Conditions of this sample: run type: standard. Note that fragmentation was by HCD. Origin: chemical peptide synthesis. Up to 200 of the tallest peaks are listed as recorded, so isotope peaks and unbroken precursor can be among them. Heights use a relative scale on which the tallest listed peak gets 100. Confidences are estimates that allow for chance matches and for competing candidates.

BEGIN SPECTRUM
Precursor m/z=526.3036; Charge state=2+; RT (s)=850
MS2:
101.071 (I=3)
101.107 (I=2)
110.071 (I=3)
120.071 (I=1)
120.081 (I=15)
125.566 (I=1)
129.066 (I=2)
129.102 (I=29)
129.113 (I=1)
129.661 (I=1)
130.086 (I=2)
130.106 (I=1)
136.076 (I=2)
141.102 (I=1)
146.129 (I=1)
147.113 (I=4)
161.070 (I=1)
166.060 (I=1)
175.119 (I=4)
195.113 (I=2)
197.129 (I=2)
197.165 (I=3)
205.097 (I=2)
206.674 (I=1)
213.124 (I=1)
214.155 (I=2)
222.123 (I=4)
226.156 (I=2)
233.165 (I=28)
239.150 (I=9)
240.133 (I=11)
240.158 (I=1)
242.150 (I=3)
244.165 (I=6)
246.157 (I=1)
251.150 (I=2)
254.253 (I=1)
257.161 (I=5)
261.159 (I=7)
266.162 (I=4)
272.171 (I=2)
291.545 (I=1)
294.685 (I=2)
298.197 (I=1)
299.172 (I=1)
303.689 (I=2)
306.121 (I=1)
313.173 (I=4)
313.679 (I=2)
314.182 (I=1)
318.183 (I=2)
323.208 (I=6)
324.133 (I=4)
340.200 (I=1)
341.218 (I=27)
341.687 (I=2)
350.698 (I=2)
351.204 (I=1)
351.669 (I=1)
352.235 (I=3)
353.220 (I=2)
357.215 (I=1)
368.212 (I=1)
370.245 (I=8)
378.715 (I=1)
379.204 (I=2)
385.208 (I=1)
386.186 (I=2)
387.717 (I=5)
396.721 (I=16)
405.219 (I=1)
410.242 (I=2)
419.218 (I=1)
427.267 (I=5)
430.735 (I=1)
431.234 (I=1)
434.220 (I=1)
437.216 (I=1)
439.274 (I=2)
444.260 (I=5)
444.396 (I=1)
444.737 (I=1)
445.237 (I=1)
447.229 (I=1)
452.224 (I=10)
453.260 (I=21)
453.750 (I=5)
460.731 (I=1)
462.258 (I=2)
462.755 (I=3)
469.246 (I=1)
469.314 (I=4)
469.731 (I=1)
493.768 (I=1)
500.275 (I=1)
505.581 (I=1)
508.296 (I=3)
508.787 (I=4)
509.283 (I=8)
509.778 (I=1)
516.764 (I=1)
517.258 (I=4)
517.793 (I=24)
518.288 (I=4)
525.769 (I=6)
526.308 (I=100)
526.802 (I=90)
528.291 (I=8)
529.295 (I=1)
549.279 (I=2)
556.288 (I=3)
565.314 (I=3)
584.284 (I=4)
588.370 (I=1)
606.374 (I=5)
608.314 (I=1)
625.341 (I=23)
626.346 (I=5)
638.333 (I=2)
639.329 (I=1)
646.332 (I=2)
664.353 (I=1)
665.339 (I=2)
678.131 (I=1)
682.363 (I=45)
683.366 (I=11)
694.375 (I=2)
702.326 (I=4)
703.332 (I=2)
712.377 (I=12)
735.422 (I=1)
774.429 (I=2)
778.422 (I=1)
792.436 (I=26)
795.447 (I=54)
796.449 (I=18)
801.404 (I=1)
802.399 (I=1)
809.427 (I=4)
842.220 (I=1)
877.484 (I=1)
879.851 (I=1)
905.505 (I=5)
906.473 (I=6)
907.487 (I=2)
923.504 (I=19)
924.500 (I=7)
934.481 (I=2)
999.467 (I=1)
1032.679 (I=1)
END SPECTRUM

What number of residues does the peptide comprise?
10 residues in total.

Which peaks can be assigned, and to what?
{"526.308": "precursor^2", "795.447": "y8", "682.363": "y7", "517.793": "precursor-NH3^2", "625.341": "y6", "923.504": "y9", "796.449": "y8 13C", "683.366": "y7 13C", "240.133": "b2-NH3", "239.150": "b2-H2O", "370.245": "b3", "528.291": "y5", "924.500": "y9 13C", "906.473": "y9-NH3", "626.346": "y6 13C", "257.161": "b2", "427.267": "b4", "175.119": "y1", "313.173": "y6^2", "242.150": "int(QL)", "352.235": "b3-H2O", "101.071": "immonium Q", "214.155": "int(QL-CO)", "353.220": "b3-NH3", "410.242": "b4-NH3", "462.258": "y9^2", "101.107": "a1", "195.113": "int(PP)", "341.687": "y7^2", "665.339": "y7-NH3", "431.234": "y4", "529.295": "y5 13C", "608.314": "y6-NH3", "877.484": "b9", "129.113": "immonium R", "299.172": "int(QLG)", "430.735": "b9-NH3^2", "778.422": "y8-NH3", "246.157": "y2"}

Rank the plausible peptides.
KQLGPPGQAR
Chance of being right: 0.99